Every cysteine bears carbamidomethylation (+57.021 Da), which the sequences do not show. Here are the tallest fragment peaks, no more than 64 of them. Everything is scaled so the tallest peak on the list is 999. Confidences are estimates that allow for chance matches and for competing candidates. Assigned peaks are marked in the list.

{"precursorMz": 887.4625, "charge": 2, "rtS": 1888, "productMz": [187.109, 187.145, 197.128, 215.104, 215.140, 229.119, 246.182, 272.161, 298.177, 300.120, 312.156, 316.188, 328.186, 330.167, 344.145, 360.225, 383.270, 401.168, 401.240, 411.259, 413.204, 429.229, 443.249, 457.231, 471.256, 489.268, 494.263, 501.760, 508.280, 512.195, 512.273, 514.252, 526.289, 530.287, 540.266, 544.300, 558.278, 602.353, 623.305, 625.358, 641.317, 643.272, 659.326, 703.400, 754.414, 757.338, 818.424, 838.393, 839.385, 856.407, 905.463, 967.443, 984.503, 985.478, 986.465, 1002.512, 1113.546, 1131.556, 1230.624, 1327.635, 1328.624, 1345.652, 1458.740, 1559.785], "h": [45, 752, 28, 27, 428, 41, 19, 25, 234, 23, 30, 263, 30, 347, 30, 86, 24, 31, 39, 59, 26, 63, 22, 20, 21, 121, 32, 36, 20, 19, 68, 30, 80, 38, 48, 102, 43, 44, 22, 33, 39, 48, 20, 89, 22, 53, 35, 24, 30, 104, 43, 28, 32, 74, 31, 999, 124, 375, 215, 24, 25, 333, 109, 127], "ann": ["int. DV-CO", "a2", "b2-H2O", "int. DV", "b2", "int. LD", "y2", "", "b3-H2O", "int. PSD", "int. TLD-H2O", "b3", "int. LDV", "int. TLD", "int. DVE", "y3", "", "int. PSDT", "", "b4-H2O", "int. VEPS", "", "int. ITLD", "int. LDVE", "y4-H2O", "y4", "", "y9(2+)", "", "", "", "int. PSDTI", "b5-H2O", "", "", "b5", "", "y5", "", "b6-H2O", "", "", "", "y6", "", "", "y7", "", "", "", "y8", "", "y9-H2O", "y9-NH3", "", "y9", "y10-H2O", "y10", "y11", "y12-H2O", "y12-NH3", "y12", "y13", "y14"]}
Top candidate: TITLDVEPSDTIENVK, 99%
Mods: none | Molecular formula: C76H128N18O30 | Calculated mass: 1772.9044 Da | Error: +3.4 ppm | Backbone bonds with an ion: 13 of 15 | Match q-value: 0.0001 | Precursor neutral mass: 1772.910 Da | Stretches of unproven order: T1-I2, V15-K16

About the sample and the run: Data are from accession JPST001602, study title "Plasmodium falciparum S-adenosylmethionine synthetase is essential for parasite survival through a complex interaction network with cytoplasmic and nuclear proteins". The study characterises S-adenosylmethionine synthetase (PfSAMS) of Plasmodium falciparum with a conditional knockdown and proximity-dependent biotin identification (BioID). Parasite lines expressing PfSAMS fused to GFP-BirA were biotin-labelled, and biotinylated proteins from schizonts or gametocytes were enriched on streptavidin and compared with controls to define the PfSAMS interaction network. Experimental condition: organism: Plasmodium falciparum; strain: NF54; extract: streptavidin pull-down of biotinylated proteins; method: nanoLC-MS/MS Orbitrap Exploris 480 DDA positive mode. The peptides result from digestion with trypsin. Fragmented by HCD.